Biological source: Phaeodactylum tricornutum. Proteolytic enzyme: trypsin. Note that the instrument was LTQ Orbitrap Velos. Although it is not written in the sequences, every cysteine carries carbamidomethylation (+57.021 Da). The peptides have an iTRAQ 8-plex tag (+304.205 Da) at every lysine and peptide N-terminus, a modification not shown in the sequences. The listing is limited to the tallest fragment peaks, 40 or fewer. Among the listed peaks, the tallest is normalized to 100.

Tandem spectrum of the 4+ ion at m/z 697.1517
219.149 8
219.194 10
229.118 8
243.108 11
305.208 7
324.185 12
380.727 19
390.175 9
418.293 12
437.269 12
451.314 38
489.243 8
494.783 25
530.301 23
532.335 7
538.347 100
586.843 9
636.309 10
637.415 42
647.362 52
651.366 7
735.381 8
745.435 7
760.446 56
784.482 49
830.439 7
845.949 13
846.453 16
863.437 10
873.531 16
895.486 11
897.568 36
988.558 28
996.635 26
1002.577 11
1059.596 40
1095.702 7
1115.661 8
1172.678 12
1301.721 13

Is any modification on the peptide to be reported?
No reportable modification.

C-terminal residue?
It is lysine (K).

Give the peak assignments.
451.314 (y1), 538.347 (y2), 637.415 (y3), 784.482 (y4), 897.568 (y5), 996.635 (y6), 1095.702 (y7), 418.293 (b1), 532.335 (b2), 647.362 (b3), 760.446 (b4), 873.531 (b5), 988.558 (b6), 1059.596 (b7), 1172.678 (b8), 1301.721 (b9), 229.118 (internal DL), 243.108 (internal NQ), 390.175 (internal FNQ), 489.243 (internal FNQV)

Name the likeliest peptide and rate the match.
LNDLLDALEFNQVVIFVSK (99%)

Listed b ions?
b1, b2, b3, b4, b5, b6, b7, b8 and b9.